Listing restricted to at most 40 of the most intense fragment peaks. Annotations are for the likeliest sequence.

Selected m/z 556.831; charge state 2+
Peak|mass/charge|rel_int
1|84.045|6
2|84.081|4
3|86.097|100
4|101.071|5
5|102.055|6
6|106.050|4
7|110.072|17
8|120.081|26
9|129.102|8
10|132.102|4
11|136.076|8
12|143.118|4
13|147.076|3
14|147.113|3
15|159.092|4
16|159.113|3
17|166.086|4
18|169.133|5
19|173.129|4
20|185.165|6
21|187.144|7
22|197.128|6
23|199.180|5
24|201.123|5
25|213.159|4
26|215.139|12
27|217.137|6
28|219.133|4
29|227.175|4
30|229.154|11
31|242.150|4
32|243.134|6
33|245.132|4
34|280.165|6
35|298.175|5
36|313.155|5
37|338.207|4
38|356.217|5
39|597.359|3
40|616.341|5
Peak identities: 597.359 b6; 242.150 a3; 84.045 imm(Q-17); 86.097 imm(L/I); 101.071 imm(Q)
Assignment: TPATLLGQRR
Certainty: 55%
Competing matches: TGPPRTTVRK, 15%; another sequence or form, 30%
Precursor neutral mass: 1111.647 Da

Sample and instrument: The sample derives from Mus musculus. Enzymatic digestion was performed using trypsin. Analysis was carried out on timsTOF. Fragment peaks have been charge-reduced to 1+ wherever their charge could be determined.